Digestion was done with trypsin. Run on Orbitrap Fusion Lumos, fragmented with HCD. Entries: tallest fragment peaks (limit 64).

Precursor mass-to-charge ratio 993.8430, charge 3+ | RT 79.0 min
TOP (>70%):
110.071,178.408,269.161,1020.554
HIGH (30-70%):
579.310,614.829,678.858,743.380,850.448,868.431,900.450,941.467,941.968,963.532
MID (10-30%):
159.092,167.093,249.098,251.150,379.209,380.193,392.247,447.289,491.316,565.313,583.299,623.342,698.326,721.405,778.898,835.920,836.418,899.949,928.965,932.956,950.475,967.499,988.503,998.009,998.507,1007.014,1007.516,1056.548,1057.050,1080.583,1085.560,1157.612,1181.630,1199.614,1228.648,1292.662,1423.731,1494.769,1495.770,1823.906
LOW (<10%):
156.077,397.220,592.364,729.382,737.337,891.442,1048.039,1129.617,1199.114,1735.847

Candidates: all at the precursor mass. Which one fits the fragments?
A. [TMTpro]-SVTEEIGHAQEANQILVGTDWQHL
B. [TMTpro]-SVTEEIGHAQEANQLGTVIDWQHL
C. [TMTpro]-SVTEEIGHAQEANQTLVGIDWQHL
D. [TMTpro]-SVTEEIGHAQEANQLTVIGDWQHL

The answer is C, [TMTpro]-SVTEEIGHAQEANQTLVGIDWQHL.

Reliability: confident, 99%
Explained peaks:
110.07 H immonium
159.09 W immonium
251.15 y2-H2O
269.16 y2
379.21 y3-H2O
380.19 y3-NH3
392.25 b1
397.22 y3
491.32 b2
579.31 b8^2
583.30 y4
592.36 b3
614.83 b9^2
678.86 b10^2
698.33 y5
721.41 b4
743.38 b11^2
778.90 b12^2
835.92 b13^2
836.42 b13^2+i
850.45 b5
868.43 y7
891.44 b14-NH3^2
899.95 b14^2
900.45 b14^2+i
941.47 b15-H2O^2
941.97 b15-NH3^2
950.48 b15^2
963.53 b6
967.50 y8
998.01 b16-H2O^2
998.51 b16-NH3^2
1007.01 b16^2
1007.52 b16^2+i
1020.55 b7
1048.04 b17-NH3^2
1056.55 b17^2
1057.05 b17^2+i
1080.58 y9
1129.62 a8
1157.61 b8
1181.63 y10
1199.11 b20^2
1199.61 b20^2+i
1228.65 b9
1292.66 y11-NH3
1423.73 y12
1494.77 y13
1495.77 y13+i